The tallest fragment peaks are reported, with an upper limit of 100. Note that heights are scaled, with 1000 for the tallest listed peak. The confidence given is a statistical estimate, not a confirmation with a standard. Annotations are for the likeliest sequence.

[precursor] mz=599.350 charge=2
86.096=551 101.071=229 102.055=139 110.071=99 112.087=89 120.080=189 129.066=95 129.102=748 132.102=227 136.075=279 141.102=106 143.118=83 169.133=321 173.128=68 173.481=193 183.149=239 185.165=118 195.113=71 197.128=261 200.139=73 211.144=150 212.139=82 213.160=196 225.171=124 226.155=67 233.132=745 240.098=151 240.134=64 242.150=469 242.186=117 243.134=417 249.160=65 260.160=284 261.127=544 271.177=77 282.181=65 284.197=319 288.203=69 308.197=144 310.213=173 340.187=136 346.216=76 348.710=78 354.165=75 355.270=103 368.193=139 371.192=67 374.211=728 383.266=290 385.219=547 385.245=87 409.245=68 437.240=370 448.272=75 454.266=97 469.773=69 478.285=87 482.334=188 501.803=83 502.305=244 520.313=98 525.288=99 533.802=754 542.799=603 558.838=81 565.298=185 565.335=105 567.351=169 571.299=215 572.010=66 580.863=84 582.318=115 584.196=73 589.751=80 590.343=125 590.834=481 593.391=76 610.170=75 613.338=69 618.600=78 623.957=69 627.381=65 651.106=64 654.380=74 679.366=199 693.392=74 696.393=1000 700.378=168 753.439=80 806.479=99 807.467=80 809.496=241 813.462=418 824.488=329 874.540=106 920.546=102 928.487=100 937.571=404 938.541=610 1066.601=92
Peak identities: 86.10: imm. L/I, 101.07: imm. Q, 102.06: imm. E, 132.10: y1+, 183.15: internal PL-CO, 195.11: internal PP, 197.13: b2-CH4SO+, 211.14: internal PL, 226.16: internal KP, 233.13: a2+, 242.15: y2-H2O+, 242.19: internal LK, 243.13: y2-NH3+, 260.16: y2+, 261.13: b2+, 308.20: internal PPL, 310.21: b3-CH4SO+, 340.19: internal PLE, 346.22: a3+, 348.71: b6++, 355.27: internal LLK, 371.19: y3-H2O+, 374.21: b3+, 437.24: internal PPLE, 469.77: b8++, 502.31: b4+, 525.29: b9-NH3++, 533.80: b9++, 565.30: internal PPLEQ, 567.35: prec-CH4SO++, 582.32: y5-NH3+, 590.34: prec-H2O++, 590.83: prec-NH3++, 679.37: y6-NH3+, 696.39: y6+, 806.48: y7-H2O+, 807.47: y7-NH3+, 809.50: b7+, 824.49: y7+, 874.54: b8-CH4SO+, 937.57: y8+, 938.54: b8+, 1066.60: b9+
Plausible peptides:
- M[Oxidation]LLKPPLEQL 0.99
Molecular formula: C55H96N12O15S | Explained intensity: 59% | Bonds covered: 7 of 9 | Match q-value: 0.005 | Organism: Homo sapiens | Observed mass: 1196.685 Da
Further peaks fit a co-eluting peptide: RLDWPIERL/2 at m/z 599.34, with 288.20: y2+, 385.22: b3+, 571.30: b4+, 627.38: y5+, 813.46: y6+, 928.49: y7+

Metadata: Sample: Homo sapiens. Recorded for this sample: run type: fraction series; strain: SK-N-MC expressing HLA-A*02:01; material: cells; health: Ewing sarcoma; treatment: interferon gamma; dose: 100 IU/mL; time: 24 h; extract: HLA class I peptides (bb7.2 immunoprecipitation); fraction: 10. Sample preparation did not include digestion with a protease. The fragmentation method was HCD, and the measurements were made on Orbitrap Fusion.